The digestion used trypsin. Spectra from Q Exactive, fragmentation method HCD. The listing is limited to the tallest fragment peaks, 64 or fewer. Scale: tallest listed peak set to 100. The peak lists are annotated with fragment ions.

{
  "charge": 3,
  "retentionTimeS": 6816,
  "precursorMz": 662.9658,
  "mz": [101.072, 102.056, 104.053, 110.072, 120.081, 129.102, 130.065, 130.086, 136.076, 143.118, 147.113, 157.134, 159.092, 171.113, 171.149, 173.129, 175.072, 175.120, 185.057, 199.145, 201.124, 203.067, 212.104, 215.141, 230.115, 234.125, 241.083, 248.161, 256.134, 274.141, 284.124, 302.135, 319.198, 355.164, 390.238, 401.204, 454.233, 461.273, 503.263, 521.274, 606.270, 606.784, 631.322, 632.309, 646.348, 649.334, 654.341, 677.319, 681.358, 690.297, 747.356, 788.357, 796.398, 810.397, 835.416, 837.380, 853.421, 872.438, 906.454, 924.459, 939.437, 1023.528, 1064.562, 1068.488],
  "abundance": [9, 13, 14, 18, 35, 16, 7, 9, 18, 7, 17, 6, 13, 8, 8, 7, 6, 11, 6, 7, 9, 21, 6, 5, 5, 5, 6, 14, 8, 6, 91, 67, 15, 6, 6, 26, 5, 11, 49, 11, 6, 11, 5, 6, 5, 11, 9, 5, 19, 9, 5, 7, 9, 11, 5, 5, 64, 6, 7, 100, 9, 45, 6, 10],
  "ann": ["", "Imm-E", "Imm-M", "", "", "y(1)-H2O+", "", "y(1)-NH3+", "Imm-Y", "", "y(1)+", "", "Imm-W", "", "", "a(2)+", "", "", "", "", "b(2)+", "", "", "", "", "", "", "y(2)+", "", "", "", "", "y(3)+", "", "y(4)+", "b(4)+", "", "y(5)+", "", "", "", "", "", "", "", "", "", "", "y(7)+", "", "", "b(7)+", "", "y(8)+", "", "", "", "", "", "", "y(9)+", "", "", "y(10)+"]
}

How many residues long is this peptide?
18 residues in total.

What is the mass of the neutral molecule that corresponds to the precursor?
(m/z − 1.00728) × 3 = 1985.876 Da.

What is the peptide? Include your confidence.
  LSEASNWMEEEGYAAATK (prob. 0.99)